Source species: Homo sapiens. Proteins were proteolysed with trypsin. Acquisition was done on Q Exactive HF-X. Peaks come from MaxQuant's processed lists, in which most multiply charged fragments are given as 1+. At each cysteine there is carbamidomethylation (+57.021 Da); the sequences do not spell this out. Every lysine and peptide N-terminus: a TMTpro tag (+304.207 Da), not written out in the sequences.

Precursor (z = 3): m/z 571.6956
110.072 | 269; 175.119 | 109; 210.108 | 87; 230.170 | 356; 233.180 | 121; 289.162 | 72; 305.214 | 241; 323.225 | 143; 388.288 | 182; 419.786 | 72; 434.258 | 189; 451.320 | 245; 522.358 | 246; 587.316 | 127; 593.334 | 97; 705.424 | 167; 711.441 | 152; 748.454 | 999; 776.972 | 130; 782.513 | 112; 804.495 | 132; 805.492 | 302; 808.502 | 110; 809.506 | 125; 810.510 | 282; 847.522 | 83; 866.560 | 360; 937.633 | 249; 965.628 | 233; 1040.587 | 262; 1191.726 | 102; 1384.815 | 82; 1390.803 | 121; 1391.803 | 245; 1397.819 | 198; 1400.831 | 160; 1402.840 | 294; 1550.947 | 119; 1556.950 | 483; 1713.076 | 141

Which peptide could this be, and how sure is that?
1) EKVPEAK (very high, 98%)

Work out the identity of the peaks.
* 305.21 = intact tag
* 434.26 = b1
* 451.32 = y1
* 522.36 = y2
* 748.45 = y4
* 847.52 = y5
* 866.56 = b2
* 937.63 = a3
* 965.63 = b3
* 1191.73 = b5
* 1713.08 = precursor

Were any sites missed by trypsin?
No cut occurred after K2, so the count is 1.

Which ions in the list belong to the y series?
y1, y2, y4 and y5.

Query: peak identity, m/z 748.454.
Identity of m/z 748.454: y4 - the last 4 residues (PEAK), charge 1+.

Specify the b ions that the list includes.
b1, b2, b3 and b5.